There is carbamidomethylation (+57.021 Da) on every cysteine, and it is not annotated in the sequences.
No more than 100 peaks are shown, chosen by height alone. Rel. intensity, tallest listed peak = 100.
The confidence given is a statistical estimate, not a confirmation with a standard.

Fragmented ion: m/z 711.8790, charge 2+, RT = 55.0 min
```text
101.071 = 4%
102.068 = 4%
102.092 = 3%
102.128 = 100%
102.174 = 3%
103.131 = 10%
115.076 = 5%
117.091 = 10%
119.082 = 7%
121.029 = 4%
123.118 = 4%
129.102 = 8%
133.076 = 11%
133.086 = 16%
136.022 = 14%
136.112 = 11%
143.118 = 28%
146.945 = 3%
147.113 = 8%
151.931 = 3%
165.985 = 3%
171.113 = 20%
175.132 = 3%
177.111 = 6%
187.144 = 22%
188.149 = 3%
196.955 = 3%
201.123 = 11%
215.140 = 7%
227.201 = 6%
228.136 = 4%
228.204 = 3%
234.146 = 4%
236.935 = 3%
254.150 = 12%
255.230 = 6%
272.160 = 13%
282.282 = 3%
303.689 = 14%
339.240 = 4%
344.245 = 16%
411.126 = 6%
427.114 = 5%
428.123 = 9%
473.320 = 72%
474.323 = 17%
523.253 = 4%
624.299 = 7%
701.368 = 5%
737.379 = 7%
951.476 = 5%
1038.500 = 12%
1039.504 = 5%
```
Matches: {"AVTISDVITSMASK": 0.99}
Calculated monoisotopic mass: 1421.7436 Da
Precursor mass error: -0.1 ppm
Share of listed intensity explained: 23%
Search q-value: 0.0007
Observed mass: 1421.743 Da
Identified fragments: 147.113: y1; 234.146: y2; 523.253: y5; 624.299: y6; 737.379: y7; 951.476: y9; 1038.500: y10; 171.113: b2; 272.160: b3; 129.102: y1-H2O; 254.150: b3-H2O; 143.118: a2; 1039.504: y10 iso1

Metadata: In terms of species, the sample is from Salmo salar. Experimental condition: material: blood serum. Digested with trypsin. Instrument used: Q Exactive. Fragmentation used: HCD.